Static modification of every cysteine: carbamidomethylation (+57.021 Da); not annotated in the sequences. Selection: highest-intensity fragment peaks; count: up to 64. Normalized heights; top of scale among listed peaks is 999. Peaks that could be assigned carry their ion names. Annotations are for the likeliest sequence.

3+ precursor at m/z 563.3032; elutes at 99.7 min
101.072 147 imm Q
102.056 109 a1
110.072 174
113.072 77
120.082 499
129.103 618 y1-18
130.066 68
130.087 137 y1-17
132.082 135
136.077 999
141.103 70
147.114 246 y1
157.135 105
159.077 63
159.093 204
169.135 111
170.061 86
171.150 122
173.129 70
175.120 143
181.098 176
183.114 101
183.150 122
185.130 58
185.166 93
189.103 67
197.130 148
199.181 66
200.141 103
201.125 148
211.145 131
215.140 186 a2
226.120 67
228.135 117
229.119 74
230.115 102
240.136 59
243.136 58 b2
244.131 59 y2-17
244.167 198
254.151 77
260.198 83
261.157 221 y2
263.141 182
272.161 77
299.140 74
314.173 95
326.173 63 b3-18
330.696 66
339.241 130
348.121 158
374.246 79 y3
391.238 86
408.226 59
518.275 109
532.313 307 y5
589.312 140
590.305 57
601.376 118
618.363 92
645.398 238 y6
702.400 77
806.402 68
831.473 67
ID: ELTQESQNLISALNK (probable, 90%)
Mods: none
Cleavages seen: 6 of 14
Source protein: Mitochondrial 37S ribosomal protein MRP4 (CAALFM_C603730CA, A0A1D8PQ89)
Order not fixed by the main ion series: E1-L2, T3-L9, S11-A12

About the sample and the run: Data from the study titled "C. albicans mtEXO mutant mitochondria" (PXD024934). The material is from Candida albicans. Enzyme used for proteolysis: trypsin. Peptides were fragmented with HCD and the spectra were recorded on LTQ Orbitrap Elite.